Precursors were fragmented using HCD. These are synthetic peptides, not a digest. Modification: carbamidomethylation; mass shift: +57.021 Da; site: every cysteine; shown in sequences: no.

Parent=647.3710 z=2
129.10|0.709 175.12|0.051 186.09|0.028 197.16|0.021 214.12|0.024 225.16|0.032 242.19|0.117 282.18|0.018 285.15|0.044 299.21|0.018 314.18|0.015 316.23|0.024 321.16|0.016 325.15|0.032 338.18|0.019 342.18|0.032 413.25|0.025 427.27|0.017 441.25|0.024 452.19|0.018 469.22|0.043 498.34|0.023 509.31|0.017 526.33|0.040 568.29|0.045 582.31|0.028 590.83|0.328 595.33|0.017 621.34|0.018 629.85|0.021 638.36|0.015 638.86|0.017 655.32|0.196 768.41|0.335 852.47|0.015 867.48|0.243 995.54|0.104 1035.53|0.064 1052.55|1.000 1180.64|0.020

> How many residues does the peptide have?
Residue count: 11.

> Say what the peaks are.
175.12: y1; 186.09: GQ internal; 225.16: b2-NH3; 242.19: b2; 282.18: b3-NH3; 285.15: GQV internal; 299.21: b3; 314.18: KGQ internal; 321.16: y2-NH3; 338.18: y2; 413.25: KGQV internal; 427.27: b4; 452.19: y3-NH3; 469.22: y3; 498.34: a5; 509.31: b5-NH3; 526.33: b5; 568.29: y4; 582.31: y10-NH3 2+; 590.83: y10 2+; 638.36: precursor-H2O 2+; 638.86: precursor-NH3 2+; 655.32: y5; 768.41: y6; 867.48: y7; 995.54: y8; 1035.53: y9-NH3; 1052.55: y9; 1180.64: y10

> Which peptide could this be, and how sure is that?
LKGQVLSVMYR (0.99)

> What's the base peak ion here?
You are looking at y9 at m/z 1052.55, which corresponds to the last 9 residues (GQVLSVMYR), charge 1+.

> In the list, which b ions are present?
b2, b3, b4 and b5.

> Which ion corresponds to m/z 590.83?
The ion at m/z 590.83 is y10 2+, corresponding to the last 10 residues (KGQVLSVMYR), charge 2+.